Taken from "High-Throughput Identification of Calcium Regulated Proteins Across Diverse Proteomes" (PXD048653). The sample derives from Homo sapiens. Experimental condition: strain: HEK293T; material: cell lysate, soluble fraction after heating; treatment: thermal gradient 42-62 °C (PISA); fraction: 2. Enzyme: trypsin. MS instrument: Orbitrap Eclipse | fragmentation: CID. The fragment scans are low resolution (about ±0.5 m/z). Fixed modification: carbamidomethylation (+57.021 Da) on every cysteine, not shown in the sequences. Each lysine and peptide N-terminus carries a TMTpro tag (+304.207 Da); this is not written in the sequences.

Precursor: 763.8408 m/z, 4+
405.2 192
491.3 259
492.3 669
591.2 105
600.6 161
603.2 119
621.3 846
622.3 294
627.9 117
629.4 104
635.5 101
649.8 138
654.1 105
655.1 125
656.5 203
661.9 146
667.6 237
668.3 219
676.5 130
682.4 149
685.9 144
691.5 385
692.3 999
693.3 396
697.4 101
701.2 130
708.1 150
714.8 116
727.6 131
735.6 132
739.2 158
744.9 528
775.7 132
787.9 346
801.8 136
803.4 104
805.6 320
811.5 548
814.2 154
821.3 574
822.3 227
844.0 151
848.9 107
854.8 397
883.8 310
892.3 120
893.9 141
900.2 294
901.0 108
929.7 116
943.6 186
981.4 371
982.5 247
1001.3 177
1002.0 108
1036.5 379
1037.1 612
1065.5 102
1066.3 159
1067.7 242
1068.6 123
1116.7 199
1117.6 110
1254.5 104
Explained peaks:
* 405.2 = y3
* 492.3 = y4
* 621.3 = y5
* 692.3 = y6
* 821.3 = y7
* 981.4 = y8
* 491.3 = y8(2+)
* 1254.5 = y11
* 627.9 = y11(2+)
* 805.6 = y14(2+)
* 900.2 = b13(2+)
* 943.6 = b14(2+)
* 1001.3 = b15(2+)
* 1036.5 = b16(2+)
* 1116.7 = b17(2+)
* 803.4 = y7-18
* 622.3 = y5 iso1
* 693.3 = y6 iso1
* 822.3 = y7 iso1
* 982.5 = y8 iso1
Top hit: CTLPEHESPSQDISDACEAESTER 99%
Precursor error: -0.6 ppm; Matched intensity: 46%; Bond coverage: 10 of 23; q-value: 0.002; Protein: Leucine-rich repeat flightless-interacting protein 1 (LRRFIP1, Q32MZ4)